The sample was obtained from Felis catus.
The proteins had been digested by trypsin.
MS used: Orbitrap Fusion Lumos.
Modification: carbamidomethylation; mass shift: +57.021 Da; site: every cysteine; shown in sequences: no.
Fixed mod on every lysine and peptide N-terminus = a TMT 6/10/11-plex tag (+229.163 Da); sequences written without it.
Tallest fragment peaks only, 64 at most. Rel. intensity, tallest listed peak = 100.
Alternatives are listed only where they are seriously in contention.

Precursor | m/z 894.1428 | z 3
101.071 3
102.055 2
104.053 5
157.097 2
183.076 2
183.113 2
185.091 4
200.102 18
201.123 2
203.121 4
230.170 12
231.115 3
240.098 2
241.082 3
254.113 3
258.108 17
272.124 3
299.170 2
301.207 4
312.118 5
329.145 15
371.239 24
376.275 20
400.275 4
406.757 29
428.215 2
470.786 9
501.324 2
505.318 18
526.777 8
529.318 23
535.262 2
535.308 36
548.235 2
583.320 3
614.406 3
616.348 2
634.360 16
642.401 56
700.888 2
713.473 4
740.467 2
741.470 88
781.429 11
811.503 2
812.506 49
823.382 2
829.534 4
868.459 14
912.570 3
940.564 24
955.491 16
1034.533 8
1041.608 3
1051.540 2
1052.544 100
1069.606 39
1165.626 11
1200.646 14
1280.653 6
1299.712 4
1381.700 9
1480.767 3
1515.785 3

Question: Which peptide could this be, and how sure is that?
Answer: AVEIVAQEMVTDLPSSFEEK (very strong)

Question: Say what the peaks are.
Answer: 101.071 immonium Q, 102.055 immonium E, 104.053 immonium M, 157.097 int. PS-CO, 183.113 int. VT-H2O, 185.091 int. PS, 200.102 int. AQ, 201.123 int. VT, 203.121 int. MV-CO, 230.170 tag ion, 231.115 int. MV, 240.098 int. QE-H2O, 254.113 int. PSS-H2O, 258.108 int. QE, 272.124 int. PSS, 299.170 int. VAQ, 301.207 b1, 329.145 int. AQE, 376.275 y1, 400.275 b2, 428.215 int. VAQE, 501.324 a3, 505.318 y2, 526.777 y7++, 529.318 b3, 548.235 int. PSSFE, 583.320 y8++, 614.406 a4, 616.348 y3-H2O, 634.360 y3, 642.401 b4, 713.473 a5, 741.470 b5, 781.429 y4, 812.506 b6, 868.459 y5, 912.570 a7, 940.564 b7, 955.491 y6, 1034.533 y7-H2O, 1041.608 a8, 1052.544 y7, 1069.606 b8, 1165.626 y8, 1200.646 b9, 1280.653 y9, 1299.712 b10, 1381.700 y10, 1480.767 y11, 1515.785 b12

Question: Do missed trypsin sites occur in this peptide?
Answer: Zero missed sites.